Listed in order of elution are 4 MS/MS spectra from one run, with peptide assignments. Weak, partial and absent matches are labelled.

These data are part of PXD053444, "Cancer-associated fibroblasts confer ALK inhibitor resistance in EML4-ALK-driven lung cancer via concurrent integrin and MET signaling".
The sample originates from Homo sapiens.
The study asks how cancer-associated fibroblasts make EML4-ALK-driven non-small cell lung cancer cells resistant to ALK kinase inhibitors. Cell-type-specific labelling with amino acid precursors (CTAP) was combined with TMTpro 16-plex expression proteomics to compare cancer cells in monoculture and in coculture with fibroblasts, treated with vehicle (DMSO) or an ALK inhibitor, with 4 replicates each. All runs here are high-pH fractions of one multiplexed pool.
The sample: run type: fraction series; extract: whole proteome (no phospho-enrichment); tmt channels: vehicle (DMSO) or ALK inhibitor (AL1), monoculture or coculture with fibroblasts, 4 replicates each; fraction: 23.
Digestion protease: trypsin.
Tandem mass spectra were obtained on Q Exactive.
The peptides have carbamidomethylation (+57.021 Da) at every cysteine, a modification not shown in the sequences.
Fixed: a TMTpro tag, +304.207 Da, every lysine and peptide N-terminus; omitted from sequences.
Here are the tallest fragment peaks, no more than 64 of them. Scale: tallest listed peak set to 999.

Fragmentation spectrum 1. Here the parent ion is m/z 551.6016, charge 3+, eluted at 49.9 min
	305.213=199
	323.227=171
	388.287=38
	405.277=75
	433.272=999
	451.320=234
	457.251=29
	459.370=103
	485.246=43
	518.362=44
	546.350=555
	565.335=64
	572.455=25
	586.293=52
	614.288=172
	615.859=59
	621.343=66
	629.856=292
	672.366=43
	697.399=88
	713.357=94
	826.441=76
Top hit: no reliable match

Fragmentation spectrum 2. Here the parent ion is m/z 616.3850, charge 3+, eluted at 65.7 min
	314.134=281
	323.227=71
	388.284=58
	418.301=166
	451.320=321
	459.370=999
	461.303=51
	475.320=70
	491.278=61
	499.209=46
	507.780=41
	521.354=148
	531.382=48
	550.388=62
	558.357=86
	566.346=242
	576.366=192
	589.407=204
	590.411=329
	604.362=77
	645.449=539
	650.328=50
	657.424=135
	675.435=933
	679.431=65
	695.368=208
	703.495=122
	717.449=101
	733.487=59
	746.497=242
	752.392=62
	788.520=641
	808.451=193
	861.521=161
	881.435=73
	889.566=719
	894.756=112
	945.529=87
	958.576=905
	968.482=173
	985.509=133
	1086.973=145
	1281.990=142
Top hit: no peptide assigned

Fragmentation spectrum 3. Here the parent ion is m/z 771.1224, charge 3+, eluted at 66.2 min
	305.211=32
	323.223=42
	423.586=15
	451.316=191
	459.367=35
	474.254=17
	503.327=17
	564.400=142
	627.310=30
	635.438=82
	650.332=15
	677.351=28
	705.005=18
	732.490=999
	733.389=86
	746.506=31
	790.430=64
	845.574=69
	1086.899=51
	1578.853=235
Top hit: unidentified

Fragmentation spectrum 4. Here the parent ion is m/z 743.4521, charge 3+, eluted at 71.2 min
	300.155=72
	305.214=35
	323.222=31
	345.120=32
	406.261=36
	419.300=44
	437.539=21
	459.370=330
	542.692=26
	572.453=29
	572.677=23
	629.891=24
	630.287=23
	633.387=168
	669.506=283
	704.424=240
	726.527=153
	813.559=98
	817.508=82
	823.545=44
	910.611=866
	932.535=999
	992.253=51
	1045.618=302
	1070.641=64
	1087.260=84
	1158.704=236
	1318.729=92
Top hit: no reliable match